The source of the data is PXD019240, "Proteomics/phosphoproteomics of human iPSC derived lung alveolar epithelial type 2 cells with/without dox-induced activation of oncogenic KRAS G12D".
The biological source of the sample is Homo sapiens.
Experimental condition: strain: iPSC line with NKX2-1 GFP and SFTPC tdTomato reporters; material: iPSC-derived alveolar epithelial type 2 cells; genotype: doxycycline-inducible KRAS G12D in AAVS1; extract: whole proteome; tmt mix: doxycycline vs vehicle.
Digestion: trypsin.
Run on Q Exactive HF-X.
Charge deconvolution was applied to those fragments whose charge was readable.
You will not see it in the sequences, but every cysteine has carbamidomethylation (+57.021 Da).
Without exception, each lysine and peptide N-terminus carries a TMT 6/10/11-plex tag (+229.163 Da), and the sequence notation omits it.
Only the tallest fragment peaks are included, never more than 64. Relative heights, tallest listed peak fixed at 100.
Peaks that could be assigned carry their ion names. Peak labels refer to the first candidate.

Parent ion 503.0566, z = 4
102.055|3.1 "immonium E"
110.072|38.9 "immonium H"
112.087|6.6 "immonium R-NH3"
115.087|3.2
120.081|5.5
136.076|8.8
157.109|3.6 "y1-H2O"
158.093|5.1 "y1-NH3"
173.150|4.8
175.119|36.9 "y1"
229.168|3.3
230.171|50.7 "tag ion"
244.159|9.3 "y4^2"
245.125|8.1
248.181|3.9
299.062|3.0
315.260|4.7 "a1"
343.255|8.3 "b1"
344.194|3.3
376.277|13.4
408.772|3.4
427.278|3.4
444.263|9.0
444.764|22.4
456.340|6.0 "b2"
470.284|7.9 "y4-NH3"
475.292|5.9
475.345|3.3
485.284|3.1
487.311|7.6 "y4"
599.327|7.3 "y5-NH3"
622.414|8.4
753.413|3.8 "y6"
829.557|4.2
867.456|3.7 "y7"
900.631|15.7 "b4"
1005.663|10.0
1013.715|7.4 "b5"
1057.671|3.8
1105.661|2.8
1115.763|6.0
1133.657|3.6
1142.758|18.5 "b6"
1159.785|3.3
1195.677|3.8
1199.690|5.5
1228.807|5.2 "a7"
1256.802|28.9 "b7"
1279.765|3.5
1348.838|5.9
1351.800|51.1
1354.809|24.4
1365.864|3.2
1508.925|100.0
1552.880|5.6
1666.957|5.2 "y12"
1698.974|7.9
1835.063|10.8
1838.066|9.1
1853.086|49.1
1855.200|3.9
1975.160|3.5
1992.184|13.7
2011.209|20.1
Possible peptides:
- IISKIENHEGVRR (99%)
Precursor error: +1.3 ppm
Share of listed intensity explained: 38%
Protein: Pyruvate kinase PKM (PKM, P14618)
Residues: 267-279
Observed mass: 2008.197 Da
Stretches of unproven order: S3-K4, H8-E9, G10-R12